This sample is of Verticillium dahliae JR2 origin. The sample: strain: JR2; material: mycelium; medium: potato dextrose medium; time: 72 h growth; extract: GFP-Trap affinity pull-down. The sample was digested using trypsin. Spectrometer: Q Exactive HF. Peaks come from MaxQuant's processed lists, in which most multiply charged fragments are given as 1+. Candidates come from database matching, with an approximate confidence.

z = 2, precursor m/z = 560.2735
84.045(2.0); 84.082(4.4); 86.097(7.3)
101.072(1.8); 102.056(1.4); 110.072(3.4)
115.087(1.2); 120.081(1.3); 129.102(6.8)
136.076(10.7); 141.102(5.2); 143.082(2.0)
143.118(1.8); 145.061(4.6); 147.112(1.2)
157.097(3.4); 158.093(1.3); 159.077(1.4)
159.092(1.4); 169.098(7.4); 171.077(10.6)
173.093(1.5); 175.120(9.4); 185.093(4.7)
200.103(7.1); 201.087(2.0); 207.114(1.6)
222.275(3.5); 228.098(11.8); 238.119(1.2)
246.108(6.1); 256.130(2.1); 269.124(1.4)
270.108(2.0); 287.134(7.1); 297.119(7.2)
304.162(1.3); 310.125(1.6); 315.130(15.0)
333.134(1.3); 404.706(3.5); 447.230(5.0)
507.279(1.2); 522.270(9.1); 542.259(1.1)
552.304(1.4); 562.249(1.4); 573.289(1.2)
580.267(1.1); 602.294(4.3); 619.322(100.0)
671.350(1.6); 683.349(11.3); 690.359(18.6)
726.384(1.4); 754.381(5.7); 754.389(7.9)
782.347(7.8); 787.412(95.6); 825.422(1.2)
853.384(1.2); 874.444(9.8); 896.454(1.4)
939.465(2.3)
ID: SGTSPAPPSYR (99%)
PTMs: none | Calculated mass: 1118.5356 Da | Intensity explained: 69% | Cleavages seen: 7 of 10 | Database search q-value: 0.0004 | Neutral mass: 1118.532 Da
Identified fragments: y(5) at 619.322, y(7) at 787.412, y(6) at 690.359, b(4)-H2O at 315.130, b(3)-H2O at 228.098, immonium Y at 136.076, y(8) at 874.444, y(1) at 175.120, y(4) at 522.270, int(PA) at 169.098, b(3) at 246.108, int(PA-CO) at 141.102, int(SP) at 185.093, b(2) at 145.061, y(5)-NH3 at 602.294, int(SP-CO) at 157.097, int(SPA) at 256.130, int(GT) at 159.077, y(1)-NH3 at 158.093, int(SPA-H2O) at 238.119